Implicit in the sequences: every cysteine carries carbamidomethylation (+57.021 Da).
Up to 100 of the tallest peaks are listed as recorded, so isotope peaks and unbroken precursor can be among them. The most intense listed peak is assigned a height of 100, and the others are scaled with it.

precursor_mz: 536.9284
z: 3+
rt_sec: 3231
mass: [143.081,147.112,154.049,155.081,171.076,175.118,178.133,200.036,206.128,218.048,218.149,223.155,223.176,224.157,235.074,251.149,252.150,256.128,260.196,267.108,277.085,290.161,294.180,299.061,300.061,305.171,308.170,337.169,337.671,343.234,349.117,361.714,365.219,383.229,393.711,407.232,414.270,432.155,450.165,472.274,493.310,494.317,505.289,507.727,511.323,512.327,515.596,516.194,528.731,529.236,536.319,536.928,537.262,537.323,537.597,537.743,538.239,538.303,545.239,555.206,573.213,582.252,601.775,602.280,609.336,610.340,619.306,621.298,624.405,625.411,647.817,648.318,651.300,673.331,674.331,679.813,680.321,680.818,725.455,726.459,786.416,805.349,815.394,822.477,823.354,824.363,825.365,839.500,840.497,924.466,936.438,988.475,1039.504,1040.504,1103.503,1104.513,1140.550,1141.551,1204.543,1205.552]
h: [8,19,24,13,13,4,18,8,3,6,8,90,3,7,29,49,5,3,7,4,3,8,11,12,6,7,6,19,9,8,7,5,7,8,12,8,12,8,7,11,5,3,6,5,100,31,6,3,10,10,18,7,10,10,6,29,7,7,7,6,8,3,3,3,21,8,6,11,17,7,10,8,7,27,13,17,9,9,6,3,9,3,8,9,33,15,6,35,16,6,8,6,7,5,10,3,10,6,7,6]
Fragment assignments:
| m/z | ion |
|---|---|
| 147.112 | y1 |
| 223.155 | a2 |
| 224.157 | a2 isotope |
| 251.149 | b2 |
| 252.150 | b2 isotope |
| 256.128 | GPT internal |
| 260.196 | y2 |
| 290.161 | b3-H2O |
| 305.171 | y5-CH4SO^2+ |
| 308.170 | b3 |
| 337.169 | y5^2+ |
| 337.671 | y5^2+ isotope |
| 343.234 | y3-CH4SO |
| 361.714 | y6-CH4SO^2+ |
| 393.711 | y6^2+ |
| 407.232 | y3 |
| 472.274 | y4-CH4SO |
| 515.596 | p-CH4SO^3+ |
| 516.194 | PTDSD internal |
| 536.928 | p^3+ |
| 537.262 | p^3+ isotope |
| 537.597 | p^3+ 2nd isotope |
| 601.775 | b11^2+ |
| 602.280 | b11^2+ isotope |
| 609.336 | y5-CH4SO |
| 610.340 | y5-CH4SO isotope |
| 619.306 | y11-CH4SO^2+ |
| 621.298 | b6 |
| 647.817 | y12-CH4SO^2+ |
| 648.318 | y12-CH4SO^2+ isotope |
| 651.300 | y11^2+ |
| 673.331 | y5 |
| 674.331 | y5 isotope |
| 679.813 | y12^2+ |
| 680.321 | y12^2+ isotope |
| 680.818 | y12^2+ 2nd isotope |
| 786.416 | y6 |
| 805.349 | b8-H2O |
| 823.354 | b8 |
| 824.363 | b8 isotope |
| 825.365 | b8 2nd isotope |
| 936.438 | b9 |
| 988.475 | y8 |
| 1039.504 | y9-CH4SO |
| 1040.504 | y9-CH4SO isotope |
| 1103.503 | y9 |
| 1104.513 | y9 isotope |
| 1140.550 | y10-CH4SO |
| 1141.551 | y10-CH4SO isotope |
| 1204.543 | y10 |
| 1205.552 | y10 isotope |
Possible identities:
1) HIGPTDSDIHEM[+15.9949]LK, 99%
Mods: oxidation on M12
Molecular formula: C68H109N19O24S
Mass error: +1.3 ppm
Share of listed intensity explained: 50%
Bonds covered: 10 of 13
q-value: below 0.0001
Source protein: Glycine dehydrogenase (decarboxylating) (gcvP, Q6MPZ6)
Observed mass: 1607.763 Da
Stretches of unproven order: H1-I2, S7-D8, H10-E11

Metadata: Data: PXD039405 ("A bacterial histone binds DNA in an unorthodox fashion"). Digestion was done with trypsin. Fragmentation = HCD.